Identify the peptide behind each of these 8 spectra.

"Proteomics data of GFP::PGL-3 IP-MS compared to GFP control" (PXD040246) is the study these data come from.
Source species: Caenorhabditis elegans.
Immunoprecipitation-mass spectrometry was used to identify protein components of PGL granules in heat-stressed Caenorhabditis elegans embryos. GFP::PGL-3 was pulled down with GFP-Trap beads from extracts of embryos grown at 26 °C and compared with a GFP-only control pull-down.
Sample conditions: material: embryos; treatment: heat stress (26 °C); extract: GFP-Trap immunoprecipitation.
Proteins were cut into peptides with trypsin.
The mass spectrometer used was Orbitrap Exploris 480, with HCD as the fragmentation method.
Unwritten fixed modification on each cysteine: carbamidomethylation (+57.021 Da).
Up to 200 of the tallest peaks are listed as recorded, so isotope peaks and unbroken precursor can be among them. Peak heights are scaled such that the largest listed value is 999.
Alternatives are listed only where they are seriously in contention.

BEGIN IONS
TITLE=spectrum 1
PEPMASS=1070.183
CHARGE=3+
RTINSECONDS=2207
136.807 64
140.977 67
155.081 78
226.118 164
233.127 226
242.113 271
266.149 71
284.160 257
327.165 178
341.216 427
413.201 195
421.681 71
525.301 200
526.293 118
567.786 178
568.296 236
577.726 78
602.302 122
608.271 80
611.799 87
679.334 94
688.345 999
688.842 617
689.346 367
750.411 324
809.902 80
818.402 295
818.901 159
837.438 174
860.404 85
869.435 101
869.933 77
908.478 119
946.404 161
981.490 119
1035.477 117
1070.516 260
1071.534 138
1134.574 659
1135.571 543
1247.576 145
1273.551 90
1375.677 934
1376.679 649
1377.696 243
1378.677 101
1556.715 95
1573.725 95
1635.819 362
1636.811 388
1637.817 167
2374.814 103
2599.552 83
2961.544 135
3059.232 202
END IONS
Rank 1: STLPSVETSSGNSPQTPYPGSPEASPQPSPPK [fairly high, 90%]
Measured neutral mass: 3207.527 Da
Identified fragments: 688.345 is y14++, 1375.677 is y14, 1134.574 is y11, 1376.679 is y14 13C, 688.842 is y14++ 13C, 1135.571 is y11 13C, 341.216 is y3, 689.346 is y14++ 13C2, 750.411 is y7, 818.402 is y16++, 242.113 is int(PGS), 284.160 is b3-H2O, 525.301 is y5, 413.201 is int(PSVE), 567.786 is y11++, 327.165 is int(PQT), 837.438 is y8, 226.118 is int(PQ), 818.901 is y16++ 13C, 1247.576 is b13, 602.302 is y12-H2O++, 908.478 is y9, 1573.725 is b16, 1556.715 is b16-NH3, 679.334 is y14-H2O++, 860.404 is y17-NH3++, 155.081 is int(PG)

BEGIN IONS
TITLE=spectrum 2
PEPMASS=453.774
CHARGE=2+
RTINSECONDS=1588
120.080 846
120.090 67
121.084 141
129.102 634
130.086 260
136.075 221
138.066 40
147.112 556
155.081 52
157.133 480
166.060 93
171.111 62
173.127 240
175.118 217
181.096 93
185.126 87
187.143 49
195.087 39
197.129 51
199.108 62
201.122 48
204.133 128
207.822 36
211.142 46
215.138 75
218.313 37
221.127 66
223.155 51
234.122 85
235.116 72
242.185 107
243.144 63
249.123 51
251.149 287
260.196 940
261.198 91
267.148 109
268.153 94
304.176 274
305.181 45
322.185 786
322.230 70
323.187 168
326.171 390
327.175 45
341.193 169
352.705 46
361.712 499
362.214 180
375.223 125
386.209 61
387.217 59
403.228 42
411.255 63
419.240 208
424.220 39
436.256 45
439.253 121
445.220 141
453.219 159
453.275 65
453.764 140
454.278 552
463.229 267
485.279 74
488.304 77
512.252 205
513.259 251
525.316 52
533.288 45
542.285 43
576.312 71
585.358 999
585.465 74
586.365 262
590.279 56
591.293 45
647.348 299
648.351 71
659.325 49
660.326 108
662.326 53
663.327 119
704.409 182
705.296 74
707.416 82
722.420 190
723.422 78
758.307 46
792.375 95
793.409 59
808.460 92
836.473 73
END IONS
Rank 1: AIHPLDLK [high, 99%]
Measured neutral mass: 905.533 Da
Identified fragments: 585.358 is y5, 260.196 is y2, 322.185 is b3, 129.102 is y1-H2O, 147.112 is y1, 361.712 is y6++, 157.133 is a2, 326.171 is int(PLD), 647.348 is b6, 251.149 is int(IH), 304.176 is b3-H2O, 463.229 is int(HPLD), 586.365 is y5 13C, 130.086 is y1-NH3, 419.240 is b4, 722.420 is y6, 704.409 is y6-H2O, 362.214 is y6++ 13C, 323.187 is b3 13C, 375.223 is y3, 439.253 is int(PLDL), 242.185 is y2-H2O, 261.198 is y2 13C, 185.126 is b2, 723.422 is y6 13C, 488.304 is y4, 235.116 is int(HP), 648.351 is b6 13C, 223.155 is int(IH-CO), 352.705 is y6-H2O++, 211.142 is int(PL), 327.175 is int(PLD) 13C, 305.181 is b3-H2O 13C

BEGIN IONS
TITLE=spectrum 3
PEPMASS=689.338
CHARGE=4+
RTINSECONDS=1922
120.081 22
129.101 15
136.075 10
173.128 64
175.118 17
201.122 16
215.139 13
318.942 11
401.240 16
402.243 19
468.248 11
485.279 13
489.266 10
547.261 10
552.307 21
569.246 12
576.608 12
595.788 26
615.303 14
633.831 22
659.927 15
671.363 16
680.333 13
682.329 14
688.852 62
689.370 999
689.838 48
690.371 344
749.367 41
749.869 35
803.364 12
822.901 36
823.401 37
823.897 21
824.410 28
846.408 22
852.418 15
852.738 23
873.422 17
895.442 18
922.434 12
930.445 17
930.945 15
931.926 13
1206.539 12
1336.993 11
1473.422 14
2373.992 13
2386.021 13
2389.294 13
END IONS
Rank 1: SLCAHLAAANTFTQDHLQKEENQK [fairly high, 90%]
Measured neutral mass: 2753.323 Da
Identified fragments: 173.128 is a2, 749.367 is y12++, 823.401 is y13++ 13C, 822.901 is y13++, 749.869 is y12++ 13C, 120.081 is Imm-F, 823.897 is y13++ 13C2, 895.442 is b9, 930.445 is y15++, 873.422 is y14++, 201.122 is b2, 129.101 is y1-H2O, 930.945 is y15++ 13C, 682.329 is b6, 569.246 is b5, 547.261 is b11-NH3++

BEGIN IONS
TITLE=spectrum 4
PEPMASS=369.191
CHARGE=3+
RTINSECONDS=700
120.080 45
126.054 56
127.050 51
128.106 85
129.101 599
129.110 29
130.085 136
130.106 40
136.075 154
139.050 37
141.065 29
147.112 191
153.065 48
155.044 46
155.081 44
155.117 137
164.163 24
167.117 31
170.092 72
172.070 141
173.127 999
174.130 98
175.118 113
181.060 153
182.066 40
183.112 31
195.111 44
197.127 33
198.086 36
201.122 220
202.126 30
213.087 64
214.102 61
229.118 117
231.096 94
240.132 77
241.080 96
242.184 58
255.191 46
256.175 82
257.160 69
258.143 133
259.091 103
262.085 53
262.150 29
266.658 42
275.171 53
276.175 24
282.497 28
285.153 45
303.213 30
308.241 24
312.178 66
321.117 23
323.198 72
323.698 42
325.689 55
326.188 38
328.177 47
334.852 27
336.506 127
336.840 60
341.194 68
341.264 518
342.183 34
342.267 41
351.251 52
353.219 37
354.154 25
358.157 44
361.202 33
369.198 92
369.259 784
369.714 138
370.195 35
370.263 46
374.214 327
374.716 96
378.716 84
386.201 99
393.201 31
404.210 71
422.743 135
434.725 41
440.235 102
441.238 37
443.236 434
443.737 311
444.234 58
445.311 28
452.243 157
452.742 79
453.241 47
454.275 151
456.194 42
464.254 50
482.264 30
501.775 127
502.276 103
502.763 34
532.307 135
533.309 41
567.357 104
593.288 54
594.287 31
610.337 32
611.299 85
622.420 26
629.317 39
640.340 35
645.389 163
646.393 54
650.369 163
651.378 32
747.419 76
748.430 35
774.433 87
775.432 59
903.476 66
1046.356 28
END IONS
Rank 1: NM[Oxidation]PPPLQHR [fairly high, 90%]
Measured neutral mass: 1104.551 Da
Identified fragments: 374.214 is y6++, 650.369 is y5, 422.743 is y7++, 175.118 is y1, 440.235 is y3, 374.716 is y6++ 13C, 747.419 is y6, 312.178 is y2, 325.689 is y5++, 262.085 is b2, 456.194 is b4, 326.188 is y5++ 13C, 441.238 is y3 13C, 198.086 is b2-CH4SO, 651.378 is y5 13C

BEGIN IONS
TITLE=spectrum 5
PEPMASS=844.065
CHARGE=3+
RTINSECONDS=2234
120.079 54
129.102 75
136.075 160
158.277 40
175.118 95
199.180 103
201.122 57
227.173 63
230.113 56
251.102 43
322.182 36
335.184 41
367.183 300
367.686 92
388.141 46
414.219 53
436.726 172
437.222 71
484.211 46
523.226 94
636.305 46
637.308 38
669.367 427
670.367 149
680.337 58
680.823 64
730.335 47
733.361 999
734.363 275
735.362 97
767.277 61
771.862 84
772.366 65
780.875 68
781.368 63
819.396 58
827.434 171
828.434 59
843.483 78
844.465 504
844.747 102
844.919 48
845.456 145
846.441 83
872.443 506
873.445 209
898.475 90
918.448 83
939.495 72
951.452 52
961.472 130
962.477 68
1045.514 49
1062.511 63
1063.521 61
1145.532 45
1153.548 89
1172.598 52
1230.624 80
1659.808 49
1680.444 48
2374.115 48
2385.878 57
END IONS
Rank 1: GATSTTTQAVSGQDYTDIPLSNM[Oxidation]R [fairly high, 90%]
Measured neutral mass: 2529.173 Da
Identified fragments: 733.361 is y6, 669.367 is y6-CH4SO, 367.183 is y6++, 734.363 is y6 13C, 136.075 is Imm-Y, 670.367 is y6-CH4SO 13C, 961.472 is y8, 735.362 is y6 13C2, 175.118 is y1, 523.226 is y4, 367.686 is y6++ 13C, 846.441 is y7, 918.448 is b10, 962.477 is y8 13C, 1062.511 is b12, 1063.521 is b12 13C, 819.396 is b9, 201.122 is int(LS), 230.113 is b3, 1045.514 is y9-NH3, 730.335 is b8-H2O, 636.305 is y5, 388.141 is int(SGQD), 335.184 is y6-CH4SO++, 637.308 is y5 13C

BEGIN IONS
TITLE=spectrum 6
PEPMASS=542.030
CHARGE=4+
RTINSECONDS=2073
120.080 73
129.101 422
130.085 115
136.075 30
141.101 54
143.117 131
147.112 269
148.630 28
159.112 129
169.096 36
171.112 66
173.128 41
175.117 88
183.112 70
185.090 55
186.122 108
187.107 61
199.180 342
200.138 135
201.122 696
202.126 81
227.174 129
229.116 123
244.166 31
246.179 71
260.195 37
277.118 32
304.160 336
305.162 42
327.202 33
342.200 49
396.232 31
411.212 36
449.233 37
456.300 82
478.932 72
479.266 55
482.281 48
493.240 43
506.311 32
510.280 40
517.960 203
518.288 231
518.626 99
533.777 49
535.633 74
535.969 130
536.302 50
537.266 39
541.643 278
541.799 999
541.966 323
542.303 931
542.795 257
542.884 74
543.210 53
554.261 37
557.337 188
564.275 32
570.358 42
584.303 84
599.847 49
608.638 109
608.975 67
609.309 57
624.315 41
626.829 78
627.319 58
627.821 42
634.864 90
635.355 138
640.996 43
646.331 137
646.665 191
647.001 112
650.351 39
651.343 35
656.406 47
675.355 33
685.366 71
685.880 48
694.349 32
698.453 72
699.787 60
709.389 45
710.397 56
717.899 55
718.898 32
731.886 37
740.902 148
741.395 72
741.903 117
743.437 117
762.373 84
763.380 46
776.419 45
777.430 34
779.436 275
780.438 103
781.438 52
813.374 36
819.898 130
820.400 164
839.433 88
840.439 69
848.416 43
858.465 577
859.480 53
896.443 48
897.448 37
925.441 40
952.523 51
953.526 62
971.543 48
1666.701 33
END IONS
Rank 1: DLLGKDGVDYHIEQANHLK [high, 99%]
Measured neutral mass: 2164.091 Da
Identified fragments: 201.122 is a2, 129.101 is y1-H2O, 147.112 is y1, 646.665 is y17+++ 13C, 820.400 is y14++ 13C, 646.331 is y17+++, 819.898 is y14++, 229.116 is b2, 130.085 is y1-NH3, 647.001 is y17+++ 13C2, 608.638 is y16+++, 839.433 is y7, 762.373 is y13++, 202.126 is a2 13C, 626.829 is y10++, 840.439 is y7 13C, 608.975 is y16+++ 13C, 609.309 is y16+++ 13C2, 710.397 is y6, 952.523 is y8, 342.200 is b3, 896.443 is b9-NH3, 510.280 is b5-NH3, 260.195 is y2, 897.448 is b9-NH3 13C, 411.212 is y7-H2O++, 136.075 is Imm-Y

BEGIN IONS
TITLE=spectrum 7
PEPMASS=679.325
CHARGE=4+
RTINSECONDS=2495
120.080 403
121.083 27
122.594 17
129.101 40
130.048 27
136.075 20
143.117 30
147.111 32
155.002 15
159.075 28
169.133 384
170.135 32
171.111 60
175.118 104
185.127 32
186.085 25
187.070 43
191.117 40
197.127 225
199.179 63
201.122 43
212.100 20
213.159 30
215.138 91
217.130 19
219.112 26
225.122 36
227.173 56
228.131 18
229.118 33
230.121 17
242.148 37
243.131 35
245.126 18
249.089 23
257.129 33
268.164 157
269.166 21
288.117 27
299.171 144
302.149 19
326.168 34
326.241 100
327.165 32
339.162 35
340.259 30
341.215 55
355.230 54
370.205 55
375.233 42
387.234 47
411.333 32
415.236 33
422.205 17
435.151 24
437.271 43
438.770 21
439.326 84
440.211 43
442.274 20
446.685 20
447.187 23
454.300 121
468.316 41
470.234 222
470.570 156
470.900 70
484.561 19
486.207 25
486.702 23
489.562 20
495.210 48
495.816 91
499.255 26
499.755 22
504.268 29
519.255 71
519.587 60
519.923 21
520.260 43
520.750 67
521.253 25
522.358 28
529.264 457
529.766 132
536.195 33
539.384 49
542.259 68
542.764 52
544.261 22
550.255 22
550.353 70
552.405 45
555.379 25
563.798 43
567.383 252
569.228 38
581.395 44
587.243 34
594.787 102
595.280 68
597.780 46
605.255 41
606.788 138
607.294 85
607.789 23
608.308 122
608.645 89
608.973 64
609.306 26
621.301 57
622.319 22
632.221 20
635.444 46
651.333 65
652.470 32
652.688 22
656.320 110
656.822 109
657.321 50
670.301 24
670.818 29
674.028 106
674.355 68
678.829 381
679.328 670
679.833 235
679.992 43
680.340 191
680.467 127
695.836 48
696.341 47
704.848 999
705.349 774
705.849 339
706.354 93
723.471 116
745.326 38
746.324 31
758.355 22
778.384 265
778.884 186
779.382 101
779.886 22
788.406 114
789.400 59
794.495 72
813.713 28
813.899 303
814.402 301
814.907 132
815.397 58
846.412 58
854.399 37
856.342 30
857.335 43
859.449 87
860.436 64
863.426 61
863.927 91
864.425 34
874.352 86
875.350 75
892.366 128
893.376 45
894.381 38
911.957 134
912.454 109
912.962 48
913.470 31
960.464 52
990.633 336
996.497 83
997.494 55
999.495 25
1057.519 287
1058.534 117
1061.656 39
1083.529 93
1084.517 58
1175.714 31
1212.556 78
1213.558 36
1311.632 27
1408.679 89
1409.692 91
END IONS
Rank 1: ELNTM[Oxidation]TGEPVAFPVESHAHFESLR [high, 99%]
Measured neutral mass: 2713.271 Da
Identified fragments: 704.848 is y12++, 705.349 is y12++ 13C, 120.080 is Imm-F, 169.133 is int(PV-CO), 705.849 is y12++ 13C2, 813.899 is y14++, 814.402 is y14++ 13C, 778.384 is y13++, 197.127 is int(PV), 470.234 is y12+++, 778.884 is y13++ 13C, 268.164 is int(PVA), 470.570 is y12+++ 13C, 606.788 is y10++, 911.957 is y16++, 814.907 is y14++ 13C2, 892.366 is b8, 608.308 is y16+++, 788.406 is y6, 656.320 is y11++, 912.454 is y16++ 13C, 656.822 is y11++ 13C, 175.118 is y1, 779.382 is y13++ 13C2, 1083.529 is y9, 706.354 is y12++ 13C3, 863.927 is y15++ 13C, 215.138 is a2, 1409.692 is y12 13C, 608.645 is y16+++ 13C, 1408.679 is y12, 859.449 is y7, 874.352 is b8-H2O, 607.294 is y10++ 13C, 996.497 is y8, 1212.556 is y10, 875.350 is b8-H2O 13C, 519.255 is y13+++, 470.900 is y12+++ 13C2, 542.259 is y9++, 651.333 is y17+++, 863.426 is y15++, 519.587 is y13+++ 13C, 171.111 is int(VA), 997.494 is y8 13C, 542.764 is y9++ 13C, 657.321 is y11++ 13C2, 912.962 is y16++ 13C2, 695.836 is y12-H2O++, 696.341 is y12-H2O++ 13C, 597.780 is y10-H2O++, 893.376 is b8 13C, 187.070 is int(GE), 440.211 is b4-H2O, 201.122 is int(SL), 375.233 is y3, 605.255 is b5, 191.117 is int(AF-CO), 745.326 is b7-H2O, 894.381 is b8 13C2, 225.122 is b2-H2O, 1213.558 is y10 13C, 243.131 is b2, 339.162 is b3-H2O, 864.425 is y15++ 13C2, 587.243 is b5-H2O, 326.168 is y5++, 229.118 is int(VE), 170.135 is int(PV-CO) 13C, 913.470 is y16++ 13C3, 746.324 is b7-H2O 13C, 143.117 is int(VA-CO), 504.268 is y4, 159.075 is int(TG), 288.117 is int(TGE), 121.083 is Imm-F 13C, 1311.632 is y11, 219.112 is int(AF), 435.151 is int(M[Oxidation]TGE), 249.089 is int(TM[Oxidation]), 779.886 is y13++ 13C3, 550.255 is int(PVESH), 269.166 is int(PVA) 13C, 519.923 is y13+++ 13C2, 245.126 is int(FP), 228.131 is int(LN)

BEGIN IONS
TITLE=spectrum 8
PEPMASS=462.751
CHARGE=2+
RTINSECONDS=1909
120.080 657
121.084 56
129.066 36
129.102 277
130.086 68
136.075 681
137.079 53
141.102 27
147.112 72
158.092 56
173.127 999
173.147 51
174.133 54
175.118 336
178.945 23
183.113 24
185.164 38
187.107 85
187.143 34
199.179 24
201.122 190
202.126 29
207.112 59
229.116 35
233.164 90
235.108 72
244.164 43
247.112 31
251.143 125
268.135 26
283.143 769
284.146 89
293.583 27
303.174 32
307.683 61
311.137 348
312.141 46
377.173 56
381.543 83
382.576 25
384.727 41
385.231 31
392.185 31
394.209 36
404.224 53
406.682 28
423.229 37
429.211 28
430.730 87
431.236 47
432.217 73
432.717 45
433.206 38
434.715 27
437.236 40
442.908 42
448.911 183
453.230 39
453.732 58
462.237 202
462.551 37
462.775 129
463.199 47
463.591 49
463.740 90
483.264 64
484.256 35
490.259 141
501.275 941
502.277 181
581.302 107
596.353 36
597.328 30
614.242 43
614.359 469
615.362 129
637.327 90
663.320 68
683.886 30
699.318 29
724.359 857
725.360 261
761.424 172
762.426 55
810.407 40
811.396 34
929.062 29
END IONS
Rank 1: YFLPTQR [high, 99%]
Measured neutral mass: 923.487 Da
Identified fragments: 501.275 is y4, 283.143 is a2, 136.075 is Imm-Y, 120.080 is Imm-F, 614.359 is y5, 311.137 is b2, 175.118 is y1, 502.277 is y4 13C, 761.424 is y6, 615.362 is y5 13C, 251.143 is y4++, 284.146 is a2 13C, 483.264 is y4-H2O, 307.683 is y5++, 121.084 is Imm-F 13C, 158.092 is y1-NH3, 762.426 is y6 13C, 404.224 is y3, 137.079 is Imm-Y 13C, 312.141 is b2 13C, 596.353 is y5-H2O, 303.174 is y2, 597.328 is y5-NH3